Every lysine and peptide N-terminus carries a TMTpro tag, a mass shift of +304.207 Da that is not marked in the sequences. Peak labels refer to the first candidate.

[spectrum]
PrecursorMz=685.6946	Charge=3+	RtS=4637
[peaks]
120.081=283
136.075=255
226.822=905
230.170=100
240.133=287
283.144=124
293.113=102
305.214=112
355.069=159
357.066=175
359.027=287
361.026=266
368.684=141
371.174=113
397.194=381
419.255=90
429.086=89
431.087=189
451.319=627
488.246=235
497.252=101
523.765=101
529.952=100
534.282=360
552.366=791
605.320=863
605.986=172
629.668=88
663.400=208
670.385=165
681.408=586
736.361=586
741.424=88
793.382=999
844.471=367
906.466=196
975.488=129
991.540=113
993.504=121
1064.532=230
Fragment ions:
m/z 451.319: y1
m/z 552.366: y2
m/z 681.408: y3
m/z 844.471: y4
m/z 991.540: y5
m/z 419.255: b2
m/z 534.282: b3
m/z 605.320: b4
m/z 736.361: b5
m/z 793.382: b6
m/z 906.466: b7
m/z 993.504: b8
m/z 1064.532: b9
m/z 663.400: y3-H2O
m/z 975.488: b8-H2O
m/z 293.113: internal YE
m/z 120.081: immonium F
m/z 136.075: immonium Y
m/z 305.214: intact tag
Assignment: GGN(deam)AMGLSAFYETK (very strong)
Monoisotopic mass: 2054.0640 Da; Explained intensity: 62%; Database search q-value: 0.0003; From protein: Uncharacterized protein (Bd0674, Q6MQ13); Location: 187-200; Measured neutral mass: 2054.062 Da; Residues the ladder does not order: G1-G2

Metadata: The proteins underwent trypsin digestion. Instrument | Orbitrap Fusion Lumos.